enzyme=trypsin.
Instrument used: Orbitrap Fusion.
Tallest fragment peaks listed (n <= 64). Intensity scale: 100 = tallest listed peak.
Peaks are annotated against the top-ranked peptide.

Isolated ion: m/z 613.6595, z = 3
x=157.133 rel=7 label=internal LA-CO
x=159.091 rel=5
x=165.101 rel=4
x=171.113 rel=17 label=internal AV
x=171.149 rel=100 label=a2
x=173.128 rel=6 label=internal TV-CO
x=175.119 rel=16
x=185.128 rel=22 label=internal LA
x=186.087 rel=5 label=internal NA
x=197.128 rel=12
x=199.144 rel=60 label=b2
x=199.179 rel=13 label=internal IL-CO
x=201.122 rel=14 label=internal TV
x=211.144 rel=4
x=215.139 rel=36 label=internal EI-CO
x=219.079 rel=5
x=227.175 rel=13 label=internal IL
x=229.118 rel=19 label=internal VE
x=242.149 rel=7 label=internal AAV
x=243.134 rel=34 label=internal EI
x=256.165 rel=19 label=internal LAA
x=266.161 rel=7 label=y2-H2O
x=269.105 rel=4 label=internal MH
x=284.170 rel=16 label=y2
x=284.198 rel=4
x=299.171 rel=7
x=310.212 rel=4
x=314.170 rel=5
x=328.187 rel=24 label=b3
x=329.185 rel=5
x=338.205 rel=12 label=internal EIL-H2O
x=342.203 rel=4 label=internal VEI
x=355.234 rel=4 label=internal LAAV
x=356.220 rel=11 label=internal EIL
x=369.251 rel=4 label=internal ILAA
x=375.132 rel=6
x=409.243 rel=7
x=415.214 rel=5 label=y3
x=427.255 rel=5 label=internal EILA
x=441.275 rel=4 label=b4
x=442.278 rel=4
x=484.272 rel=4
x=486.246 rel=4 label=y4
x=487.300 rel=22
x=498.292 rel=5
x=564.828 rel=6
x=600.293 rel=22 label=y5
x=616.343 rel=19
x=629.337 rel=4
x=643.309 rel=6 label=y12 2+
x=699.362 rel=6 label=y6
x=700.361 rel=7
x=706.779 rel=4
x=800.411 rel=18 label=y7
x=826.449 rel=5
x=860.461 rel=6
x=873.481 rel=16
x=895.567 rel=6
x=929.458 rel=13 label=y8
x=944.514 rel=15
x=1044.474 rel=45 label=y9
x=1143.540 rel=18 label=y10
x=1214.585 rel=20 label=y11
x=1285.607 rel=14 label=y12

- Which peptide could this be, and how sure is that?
  VVEILAAVDETVNAMHK 99%

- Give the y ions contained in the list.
  y2, y3, y4, y5, y6, y7, y8, y9, y10, y11 and y12.